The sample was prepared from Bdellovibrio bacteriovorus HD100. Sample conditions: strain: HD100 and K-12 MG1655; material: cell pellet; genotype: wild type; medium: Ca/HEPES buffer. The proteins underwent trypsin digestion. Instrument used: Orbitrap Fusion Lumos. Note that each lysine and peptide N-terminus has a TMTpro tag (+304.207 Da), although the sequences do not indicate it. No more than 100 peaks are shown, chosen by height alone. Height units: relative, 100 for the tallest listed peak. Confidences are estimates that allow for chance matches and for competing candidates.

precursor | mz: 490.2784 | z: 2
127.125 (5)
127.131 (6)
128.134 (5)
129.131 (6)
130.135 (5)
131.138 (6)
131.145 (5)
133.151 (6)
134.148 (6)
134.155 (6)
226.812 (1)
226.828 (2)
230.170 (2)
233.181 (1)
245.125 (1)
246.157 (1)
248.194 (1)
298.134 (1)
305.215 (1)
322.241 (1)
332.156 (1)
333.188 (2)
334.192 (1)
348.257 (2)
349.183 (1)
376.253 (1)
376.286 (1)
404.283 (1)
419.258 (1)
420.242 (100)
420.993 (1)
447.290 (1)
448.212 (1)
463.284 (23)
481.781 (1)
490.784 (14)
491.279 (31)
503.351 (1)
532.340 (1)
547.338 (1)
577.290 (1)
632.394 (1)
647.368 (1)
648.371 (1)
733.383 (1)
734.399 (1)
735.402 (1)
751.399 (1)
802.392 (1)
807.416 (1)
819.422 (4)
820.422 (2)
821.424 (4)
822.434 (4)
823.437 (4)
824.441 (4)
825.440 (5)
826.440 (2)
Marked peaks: y2 at 246.157, y3 at 333.188, y4 at 448.212, b2 at 419.258, b3 at 532.340, b4 at 647.368, b5 at 734.399, whole tag at 305.215, reporter at 127.125, reporter at 127.131, reporter at 128.134, reporter at 129.131, reporter at 130.135, reporter at 131.138, reporter at 131.145, reporter at 133.151, reporter at 134.148, reporter at 134.155
Assignment: GGLDSAR
Posterior probability: 60%
Runners-up: other (confidence 40%)
Neutral mass: 978.542 Da